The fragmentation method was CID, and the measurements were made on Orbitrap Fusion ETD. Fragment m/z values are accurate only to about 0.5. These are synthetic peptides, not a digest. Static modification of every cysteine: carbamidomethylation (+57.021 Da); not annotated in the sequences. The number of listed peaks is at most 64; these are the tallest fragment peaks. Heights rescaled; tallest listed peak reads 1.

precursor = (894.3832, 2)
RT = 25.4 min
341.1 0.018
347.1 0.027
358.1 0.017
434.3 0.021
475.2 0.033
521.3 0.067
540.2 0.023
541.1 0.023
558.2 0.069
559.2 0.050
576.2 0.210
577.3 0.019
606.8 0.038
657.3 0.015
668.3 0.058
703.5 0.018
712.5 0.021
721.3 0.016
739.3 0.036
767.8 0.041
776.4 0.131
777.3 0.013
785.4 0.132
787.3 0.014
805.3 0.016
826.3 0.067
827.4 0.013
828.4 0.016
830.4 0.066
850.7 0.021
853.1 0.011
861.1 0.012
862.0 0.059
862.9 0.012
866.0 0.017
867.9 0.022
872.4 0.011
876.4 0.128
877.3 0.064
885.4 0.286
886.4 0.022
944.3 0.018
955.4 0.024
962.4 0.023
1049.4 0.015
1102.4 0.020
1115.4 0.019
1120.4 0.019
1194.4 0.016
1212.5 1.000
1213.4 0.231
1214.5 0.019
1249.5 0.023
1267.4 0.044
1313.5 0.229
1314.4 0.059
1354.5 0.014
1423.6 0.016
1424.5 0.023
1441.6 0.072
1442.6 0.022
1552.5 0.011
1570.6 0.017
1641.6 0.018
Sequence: SMQQTPCESAFSSEAK
Probability correct: 0.99
PTMs: only the fixed ones
Backbone bonds with an ion: 11 of 15
Order taken from the database: S1-M2, P6-C7, S13-E14
Fragment annotation:
434.3,y4
521.3,y5
668.3,y6
739.3,y7
826.3,y8
955.4,y9
1212.5,y11
606.8,y11 2+
1313.5,y12
785.4,y14 2+
475.2,b4
576.2,b5
962.4,b8
1120.4,b10
1267.4,b11
1354.5,b12
1570.6,b14
1641.6,b15
776.4,y14-H2O 2+
944.3,b8-H2O
1102.4,b10-H2O
1249.5,b11-H2O
885.4,prec-H2O 2+
577.3,b5 isotope
827.4,y8 isotope
1213.4,y11 isotope
1314.4,y12 isotope